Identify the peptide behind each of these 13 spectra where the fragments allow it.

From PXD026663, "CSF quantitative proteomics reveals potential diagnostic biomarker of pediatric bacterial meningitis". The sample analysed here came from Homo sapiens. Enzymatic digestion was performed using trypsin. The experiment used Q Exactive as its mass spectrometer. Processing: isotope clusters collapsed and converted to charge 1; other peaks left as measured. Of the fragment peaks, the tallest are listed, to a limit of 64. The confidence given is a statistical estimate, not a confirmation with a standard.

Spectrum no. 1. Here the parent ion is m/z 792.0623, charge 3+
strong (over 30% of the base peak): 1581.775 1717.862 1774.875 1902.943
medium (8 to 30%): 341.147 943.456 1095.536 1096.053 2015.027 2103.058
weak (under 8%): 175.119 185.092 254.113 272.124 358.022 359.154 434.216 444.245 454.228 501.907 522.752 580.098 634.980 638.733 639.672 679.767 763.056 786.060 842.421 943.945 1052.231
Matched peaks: 175.119: y1 | 185.092: b2 | 254.113: b3-H2O | 272.124: b3 | 341.147: b4-H2O | 359.154: b4 | 434.216: y3 | 454.228: b5-H2O | 763.056: y20 3+ | 786.060: prec-H2O 3+ | 842.421: y7 | 943.456: y16-NH3 2+ | 1095.536: y19 2+ | 1717.862: y14 | 1774.875: y15 | 1902.943: y16 | 2103.058: y18
Proposed peptides: {"SPSSLQGPELHGWRPPVDC(cam)VR": "probable"}
Molecular formula: C103H160N32O31S
Organism: Homo sapiens
Precursor neutral mass: 2373.165 Da
Cleavage: one end was not made by the enzyme

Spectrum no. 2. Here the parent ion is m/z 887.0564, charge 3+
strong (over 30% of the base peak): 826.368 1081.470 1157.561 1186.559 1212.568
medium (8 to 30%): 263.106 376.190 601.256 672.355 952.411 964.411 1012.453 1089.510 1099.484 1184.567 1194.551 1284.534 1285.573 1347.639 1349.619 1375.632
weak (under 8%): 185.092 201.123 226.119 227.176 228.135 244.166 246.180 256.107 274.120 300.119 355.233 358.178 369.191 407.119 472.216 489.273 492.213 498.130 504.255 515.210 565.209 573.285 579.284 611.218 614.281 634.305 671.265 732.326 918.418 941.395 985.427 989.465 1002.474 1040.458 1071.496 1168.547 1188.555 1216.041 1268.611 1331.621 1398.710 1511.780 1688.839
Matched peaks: 185.092: internal-PS | 201.123: internal-SL | 226.119: internal-PQ | 228.135: internal-QV | 246.180: y2 | 256.107: internal-WS-H2O | 274.120: internal-WS | 300.119: internal-PSD | 472.216: b4 | 515.210: internal-PSDSQ | 573.285: y5-H3PO4 | 601.256: b5 | 614.281: internal-PSDSQV | 671.265: y5 | 672.355: y6-H3PO4 | 826.368: b7 | 985.427: y8 | 1002.474: y9-H3PO4 | 1012.453: b8 | 1081.470: b9-H2O | 1089.510: y10-H3PO4 | 1099.484: b9 | 1184.567: a10 | 1186.559: y11-H3PO4 | 1194.551: b10-H2O | 1212.568: b10 | 1284.534: y11 | 1347.639: a11 | 1349.619: y12-H3PO4 | 1375.632: b11
Proposed peptides: {"ERADEPQWSLYPSDSQVS(ph)EEVK": "probable"}
Molecular formula: C111H168N29O45P
Organism: Homo sapiens
Precursor neutral mass: 2658.147 Da

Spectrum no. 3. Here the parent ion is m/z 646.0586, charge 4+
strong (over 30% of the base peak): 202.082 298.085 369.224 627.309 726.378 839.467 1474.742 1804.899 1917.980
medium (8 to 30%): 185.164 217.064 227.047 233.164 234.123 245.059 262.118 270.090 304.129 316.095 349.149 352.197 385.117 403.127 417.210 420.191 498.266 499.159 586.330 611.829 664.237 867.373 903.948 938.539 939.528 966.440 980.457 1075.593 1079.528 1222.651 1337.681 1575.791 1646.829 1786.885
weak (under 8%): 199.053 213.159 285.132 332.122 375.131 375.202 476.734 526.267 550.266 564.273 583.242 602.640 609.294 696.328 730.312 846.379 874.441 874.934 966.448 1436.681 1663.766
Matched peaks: 185.164: internal-VI-CO | 202.082: internal-SN | 213.159: internal-VI | 217.064: a2 | 227.047: b2-H2O | 234.123: internal-NF-CO | 245.059: b2 | 262.118: internal-NF | 285.132: internal-FH | 298.085: b3-H2O | 316.095: b3 | 349.149: internal-SNF | 352.197: y3-NH3 | 369.224: y3 | 375.131: a4 | 375.202: internal-NFL | 385.117: b4-H2O | 403.127: b4 | 498.266: y4 | 499.159: b5-H2O | 609.294: y5-H2O | 611.829: y10 2+ | 627.309: y5 | 664.237: b6 | 726.378: y6 | 839.467: y7 | 874.441: y15 2+ | 938.539: y8 | 1075.593: y9 | 1222.651: y10 | 1337.681: y11 | 1474.742: y12 | 1575.791: y13 | 1646.829: y14 | 1786.885: y16-H2O | 1804.899: y16 | 1917.980: y17
Proposed peptides: {"C(pyrocam)TASNFLGTATHDFHVIVEEPPR": "favoured"}
Precursor neutral mass: 2580.205 Da

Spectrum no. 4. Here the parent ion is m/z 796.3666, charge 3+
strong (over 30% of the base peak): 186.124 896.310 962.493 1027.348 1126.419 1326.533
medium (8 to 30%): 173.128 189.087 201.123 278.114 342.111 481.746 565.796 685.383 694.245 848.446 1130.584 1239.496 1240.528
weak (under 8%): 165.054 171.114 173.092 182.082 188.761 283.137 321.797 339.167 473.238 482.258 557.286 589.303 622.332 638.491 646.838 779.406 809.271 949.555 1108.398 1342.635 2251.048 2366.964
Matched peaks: 173.092: internal-TA | 173.128: internal-SL-CO | 182.082: y1 | 186.124: internal-GK | 189.087: b2 | 201.123: internal-SL | 278.114: internal-YN | 342.111: y2 | 473.238: b9-NH3 2+ | 481.746: b9 2+ | 565.796: b11-H2O 2+ | 622.332: b12-H2O 2+ | 685.383: b7 | 809.271: y7 | 848.446: b8 | 896.310: y8 | 962.493: b9 | 1027.348: y9 | 1108.398: y10-H2O | 1126.419: y10 | 1130.584: b11-H2O | 1239.496: y11 | 1326.533: y12
Proposed peptides: {"STGKPTLYNVSLVMSDTAGTC(cam)Y with a sodium ion in place of a proton (+21.982 Da); the site is not settled": "probable"}
Organism: Homo sapiens
Precursor neutral mass: 2386.078 Da

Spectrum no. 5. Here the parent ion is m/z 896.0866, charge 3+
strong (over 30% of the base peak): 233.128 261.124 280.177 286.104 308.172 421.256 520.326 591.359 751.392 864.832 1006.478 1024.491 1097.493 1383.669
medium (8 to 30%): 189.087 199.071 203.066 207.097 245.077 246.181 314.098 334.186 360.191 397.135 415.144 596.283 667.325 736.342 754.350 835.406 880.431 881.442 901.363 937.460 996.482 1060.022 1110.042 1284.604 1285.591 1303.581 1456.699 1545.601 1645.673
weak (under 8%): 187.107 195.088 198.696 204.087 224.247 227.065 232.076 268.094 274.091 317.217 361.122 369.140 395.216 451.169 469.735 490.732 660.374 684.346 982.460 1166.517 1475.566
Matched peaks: 187.107: internal-SV | 189.087: y2-H2O | 195.088: b1 | 203.066: internal-DS | 207.097: y2 | 227.065: internal-ED-H2O | 232.076: internal-AC(cam) | 233.128: internal-PY-CO | 245.077: internal-ED | 261.124: internal-PY | 280.177: a2 | 308.172: b2 | 334.186: internal-PVH | 360.191: internal-PYV | 421.256: b3 | 451.169: y4 | 520.326: b4 | 591.359: b5 | 596.283: internal-PVHFD | 751.392: b6 | 880.431: b7 | 937.460: b8 | 1006.478: b9-H2O | 1024.491: b9 | 1284.604: b11 | 1303.581: y12 | 1383.669: b12
Proposed peptides: {"(cam)-HIIVAC(cam)EGSPYVPVHFDASVEDST": "probable", "H(cam)IIVAC(cam)EGSPYVPVHFDASVEDST": "outside chance"}
These differ only in where the modification sits.
Molecular formula: C118H176N30O40S
Organism: Homo sapiens
Precursor neutral mass: 2685.238 Da

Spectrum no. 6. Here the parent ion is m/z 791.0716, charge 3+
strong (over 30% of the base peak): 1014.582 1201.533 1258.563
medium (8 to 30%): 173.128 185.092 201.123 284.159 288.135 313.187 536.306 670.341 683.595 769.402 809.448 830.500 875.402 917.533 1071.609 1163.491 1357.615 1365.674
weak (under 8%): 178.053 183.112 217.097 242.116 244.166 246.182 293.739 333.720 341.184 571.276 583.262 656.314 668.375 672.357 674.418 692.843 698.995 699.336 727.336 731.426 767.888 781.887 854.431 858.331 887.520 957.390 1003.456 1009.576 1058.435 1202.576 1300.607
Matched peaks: 173.128: y3 2+ | 183.112: b2-H2O | 185.092: internal-PS | 201.123: b2 | 242.116: internal-PSG | 246.182: y2 | 284.159: b3-H2O | 341.184: internal-VPSG | 571.276: internal-PSGVTE | 674.418: y6 | 830.500: y8 | 854.431: b8 | 917.533: y9 | 1014.582: y10 | 1258.563: b12 | 1357.615: b13
Proposed peptides: {"VTTVASH(cam)TSDSDVPSGVTEVVVK": "outside chance", "VTTVASHTSDSDVPSGVTE(cam)VVVK": "outside chance"}
These differ only in where the modification sits.
Precursor neutral mass: 2370.193 Da

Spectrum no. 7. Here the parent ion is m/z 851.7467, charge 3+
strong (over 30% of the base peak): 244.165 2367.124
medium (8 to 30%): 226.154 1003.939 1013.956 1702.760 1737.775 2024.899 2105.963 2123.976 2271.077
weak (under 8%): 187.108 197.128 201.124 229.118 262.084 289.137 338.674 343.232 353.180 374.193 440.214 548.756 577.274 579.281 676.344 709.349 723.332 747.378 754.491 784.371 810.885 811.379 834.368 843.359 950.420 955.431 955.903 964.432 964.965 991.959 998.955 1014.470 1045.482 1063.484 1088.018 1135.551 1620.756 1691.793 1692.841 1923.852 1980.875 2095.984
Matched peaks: 187.108: b2 | 197.128: internal-VP | 201.124: internal-TV | 226.154: y2-H2O | 244.165: y2 | 343.232: y3 | 353.180: internal-PPSA | 440.214: internal-PPSAS | 577.274: internal-PPSASH | 810.885: y13 2+ | 811.379: y13 2+ iso1 | 1045.482: y8 | 1135.551: y20 2+ | 1620.756: y13 | 1691.793: y14 | 1923.852: b18 | 2367.124: y21
Proposed peptides: {"SVPPSASHVAPTETFTYEWTVPK plus a sodium ion in place of a proton (+21.982 Da), site not determined": "uncertain"}
Precursor neutral mass: 2552.218 Da

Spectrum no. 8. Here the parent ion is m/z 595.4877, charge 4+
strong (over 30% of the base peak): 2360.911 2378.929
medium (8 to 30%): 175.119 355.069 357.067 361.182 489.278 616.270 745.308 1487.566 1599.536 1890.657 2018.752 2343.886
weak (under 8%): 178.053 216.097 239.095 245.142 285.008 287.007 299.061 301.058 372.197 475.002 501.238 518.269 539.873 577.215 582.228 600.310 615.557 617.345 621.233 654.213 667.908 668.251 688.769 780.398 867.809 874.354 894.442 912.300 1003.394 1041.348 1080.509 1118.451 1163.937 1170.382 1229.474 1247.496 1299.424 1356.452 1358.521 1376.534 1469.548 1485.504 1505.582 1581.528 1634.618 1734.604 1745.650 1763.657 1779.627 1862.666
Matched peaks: 175.119: y1 | 216.097: b2 | 245.142: y4 2+ | 361.182: y3 | 372.197: b3 | 489.278: y4 | 501.238: b4 | 600.310: y5-NH3 | 616.270: b5 | 617.345: y5 | 688.769: y11 2+ | 745.308: b6 | 780.398: y6 | 874.354: b7 | 894.442: y7 | 1003.394: b8 | 1080.509: y9 | 1229.474: y10-H2O | 1247.496: y10 | 1299.424: b10 | 1356.452: b11 | 1358.521: y11-H2O | 1376.534: y11 | 1485.504: b12 | 1487.566: y12-H2O | 1505.582: y12 | 1581.528: b13-H2O | 1599.536: b13 | 1634.618: y13 | 1745.650: y14-H2O | 1763.657: y14 | 1862.666: a15 | 1890.657: b15 | 2018.752: b16 | 2378.929: prec
Proposed peptides: {"SQREDEEEEEGENYQKGER plus a calcium ion in place of two protons (+37.947 Da), site not determined": "probable"}
Organism: Homo sapiens
Precursor neutral mass: 2377.922 Da

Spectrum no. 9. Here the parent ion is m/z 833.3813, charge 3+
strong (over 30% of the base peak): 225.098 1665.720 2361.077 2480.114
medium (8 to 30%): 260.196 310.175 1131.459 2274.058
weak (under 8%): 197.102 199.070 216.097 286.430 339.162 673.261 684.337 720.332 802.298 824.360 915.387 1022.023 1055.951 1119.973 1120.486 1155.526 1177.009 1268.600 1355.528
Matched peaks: 197.102: a2 | 216.097: internal-QS | 225.098: b2 | 260.196: y2 | 673.261: b6 | 684.337: y12 2+ | 802.298: b7 | 915.387: b8 | 1119.973: b20 2+ | 1131.459: b10 | 1155.526: y10 | 1268.600: y11 | 2274.058: y20 | 2361.077: y21
Proposed peptides: {"HSGFEDELSEVLENQSSQAELK and a sodium ion in place of a proton (+21.982 Da), position not fixed by the fragments": "uncertain"}
Precursor neutral mass: 2497.122 Da

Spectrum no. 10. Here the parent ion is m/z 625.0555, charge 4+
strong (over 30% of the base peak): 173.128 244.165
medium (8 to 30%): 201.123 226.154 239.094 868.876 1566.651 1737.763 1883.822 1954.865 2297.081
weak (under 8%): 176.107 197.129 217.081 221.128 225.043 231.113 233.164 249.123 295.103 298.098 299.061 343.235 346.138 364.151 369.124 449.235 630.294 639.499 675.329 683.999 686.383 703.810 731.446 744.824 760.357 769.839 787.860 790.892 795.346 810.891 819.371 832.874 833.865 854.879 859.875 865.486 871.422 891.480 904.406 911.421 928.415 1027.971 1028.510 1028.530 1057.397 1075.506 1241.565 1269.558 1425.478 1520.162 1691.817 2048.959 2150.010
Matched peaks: 173.128: a2 | 197.129: internal-VP | 201.123: b2 | 217.081: internal-TD | 221.128: internal-FT-CO | 226.154: y2-H2O | 231.113: internal-FT-H2O | 244.165: y2 | 249.123: internal-FT | 298.098: internal-HC(cam) | 343.235: y3 | 346.138: internal-FTD-H2O | 364.151: internal-FTD | 449.235: b4 | 731.446: y7 | 795.346: b14-NH3 2+ | 810.891: y14 2+ | 891.480: y8 | 1028.530: y9 | 1075.506: y19 2+ | 1691.817: y15 | 2048.959: y18 | 2150.010: y19 | 2297.081: y20
Proposed peptides: {"SLFTDLEAENDVLHC(cam)VAFAVPK with a sodium ion in place of a proton (+21.982 Da); the site is not settled": "uncertain"}
Precursor neutral mass: 2496.193 Da

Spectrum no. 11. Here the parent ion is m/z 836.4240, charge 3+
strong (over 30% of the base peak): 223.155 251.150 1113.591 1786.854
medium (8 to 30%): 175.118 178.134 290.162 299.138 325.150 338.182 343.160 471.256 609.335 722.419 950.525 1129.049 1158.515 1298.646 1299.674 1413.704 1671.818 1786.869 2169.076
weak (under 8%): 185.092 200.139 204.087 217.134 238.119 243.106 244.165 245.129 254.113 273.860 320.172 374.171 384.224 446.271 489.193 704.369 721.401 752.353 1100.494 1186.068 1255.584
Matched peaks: 175.118: y1 | 185.092: internal-SP | 200.139: internal-AK | 217.134: internal-PF-CO | 223.155: a2 | 245.129: internal-PF | 251.150: b2 | 320.172: b3-H2O | 338.182: b3 | 343.160: internal-SPSA | 374.171: internal-PFE | 384.224: internal-PSAK | 446.271: y4 | 489.193: internal-PFEN(deam) | 609.335: y5 | 704.369: b7-NH3 | 721.401: b7 | 722.419: y6 | 950.525: y8 | 1113.591: y9 | 1129.049: y20 2+ | 1413.704: y12 | 1786.869: y15
Proposed peptides: {"HISPSAKPFEN(deam)GQYLDIYGITR": "favoured", "HISPSAKPFENGQ(deam)YLDIYGITR": "outside chance"}
These differ only in where the modification sits.
Organism: Homo sapiens
Precursor neutral mass: 2506.250 Da

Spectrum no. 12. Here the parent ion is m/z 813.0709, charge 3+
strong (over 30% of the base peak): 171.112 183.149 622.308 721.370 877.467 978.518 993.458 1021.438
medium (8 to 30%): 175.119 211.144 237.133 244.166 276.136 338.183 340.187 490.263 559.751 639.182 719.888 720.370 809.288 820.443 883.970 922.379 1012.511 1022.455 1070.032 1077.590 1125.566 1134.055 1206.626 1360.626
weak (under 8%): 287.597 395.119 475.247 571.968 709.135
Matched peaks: 171.112: b2 | 175.119: y1 | 183.149: internal-PL-CO | 211.144: internal-PL | 338.183: y2 | 340.187: internal-PLE | 475.247: y3 | 622.308: y4 | 721.370: y5 | 809.288: b7 | 820.443: y6 | 877.467: y7 | 922.379: b8 | 978.518: y8 | 1021.438: b9 | 1077.590: y9 | 1134.055: y19 2+ | 1206.626: y10 | 1360.626: b12
Proposed peptides: {"GIEDEQDLVPLEVTGVVFHYR + a sodium ion in place of a proton (+21.982 Da) (site open)": "probable"}
Organism: Homo sapiens
Precursor neutral mass: 2436.191 Da

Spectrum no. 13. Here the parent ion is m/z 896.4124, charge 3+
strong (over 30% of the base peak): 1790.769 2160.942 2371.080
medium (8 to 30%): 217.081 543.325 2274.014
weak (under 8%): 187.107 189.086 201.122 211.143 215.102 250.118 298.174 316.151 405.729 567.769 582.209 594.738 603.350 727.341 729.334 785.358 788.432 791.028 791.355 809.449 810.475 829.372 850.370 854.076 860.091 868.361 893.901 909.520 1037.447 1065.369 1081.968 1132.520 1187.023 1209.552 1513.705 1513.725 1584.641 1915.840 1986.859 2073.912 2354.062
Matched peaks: 187.107: internal-DV-CO | 189.086: a2 | 201.122: internal-LS | 211.143: internal-PL | 215.102: internal-DV | 217.081: b2 | 298.174: internal-PLS | 316.151: b3 | 729.334: y11 2+ | 785.358: y12-NH3 2+ | 788.432: y6 | 791.028: y20 3+ | 791.355: y20 3+ iso1 | 829.372: y13 2+ | 893.901: y14 2+ | 1037.447: y17 2+ | 1915.840: y15 | 1986.859: y16 | 2073.912: y17 | 2160.942: y18 | 2274.014: y19 | 2354.062: y20-NH3 | 2371.080: y20
Proposed peptides: {"TDVPLSSAEEAEC(cam)HWADTELNRR isolated at M+1": "secure"}
Molecular formula: C111H172N34O42S
Organism: Homo sapiens
Precursor neutral mass: 2686.215 Da (M+1 peak)